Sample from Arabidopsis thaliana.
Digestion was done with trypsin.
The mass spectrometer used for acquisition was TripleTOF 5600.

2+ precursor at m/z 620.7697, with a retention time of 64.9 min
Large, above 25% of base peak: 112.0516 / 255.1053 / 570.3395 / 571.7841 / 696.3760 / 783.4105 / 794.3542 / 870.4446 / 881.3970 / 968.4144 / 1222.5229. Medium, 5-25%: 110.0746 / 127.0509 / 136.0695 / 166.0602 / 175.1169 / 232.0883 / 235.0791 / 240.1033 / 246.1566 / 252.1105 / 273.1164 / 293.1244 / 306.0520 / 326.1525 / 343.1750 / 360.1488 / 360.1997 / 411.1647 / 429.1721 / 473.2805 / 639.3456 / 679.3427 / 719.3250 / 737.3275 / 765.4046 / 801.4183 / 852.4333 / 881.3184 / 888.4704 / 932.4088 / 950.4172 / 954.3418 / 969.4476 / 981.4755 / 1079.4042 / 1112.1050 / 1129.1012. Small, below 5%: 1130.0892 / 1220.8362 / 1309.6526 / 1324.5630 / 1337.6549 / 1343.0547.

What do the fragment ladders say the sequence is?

A neutral mass of 1239.525 Da follows from the precursor at m/z 620.7697 with charge 2+.

y series, read from the C-terminus, beginning at water plus a proton (19.018):
y1 175.1169: +156.0991 = R
y2 246.1566: +71.0397 = A
y3 360.1997: +114.0431 = N
y4 473.2805: +113.0808 = L/I
y5 570.3395: +97.0590 = P
y6 737.3275: +166.9880 = S(+79.97)
y7 794.3542: +57.0267 = G
y8 881.3970: +87.0428 = S
y9 968.4144: +87.0174 = S
How far from the last y ion to MH+? 272.12 = a gap that this step does not resolve

The b ladder begins at 1.007 (a proton) and is read from the N-terminus:
b(n) 273.1164: +272.1091 = a gap that this step does not resolve
b(n) 360.1488: +87.0324 = S
b(n) 881.3184: +521.1696 = a gap that this step does not resolve
The gap from the last b ion to the whole peptide (MH+, less water) is 341.20, which corresponds to a gap that this step does not resolve

Reading, N- to C-terminus: [272.1091]SSGS(+79.97)PLNAR (unresolved stretches are given as masses). I and L are not distinguished.

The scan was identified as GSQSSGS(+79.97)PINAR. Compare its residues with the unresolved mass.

GSQ accounts for the 272.1091 gap (calc. 272.112).
Its calculated mass is 1239.524 Da, and the precursor gives 1239.525.

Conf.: confident
Peak annotations:
m/z 175.1169: y1
m/z 246.1566: y2
m/z 360.1997: y3
m/z 473.2805: y4
m/z 570.3395: y5
m/z 737.3275: y6
m/z 794.3542: y7
m/z 881.3970: y8
m/z 968.4144: y9
m/z 273.1164: b3
m/z 360.1488: b4
m/z 881.3184: b9
m/z 343.1750: y3-NH3
m/z 639.3456: y6-H3PO4
m/z 719.3250: y6-H2O
m/z 696.3760: y7-H3PO4
m/z 783.4105: y8-H3PO4
m/z 870.4446: y9-H3PO4
m/z 950.4172: y9-H2O
m/z 127.0509: b2-H2O
m/z 255.1053: b3-H2O
m/z 429.1721: b5-H2O
m/z 571.7841: parent-H3PO4++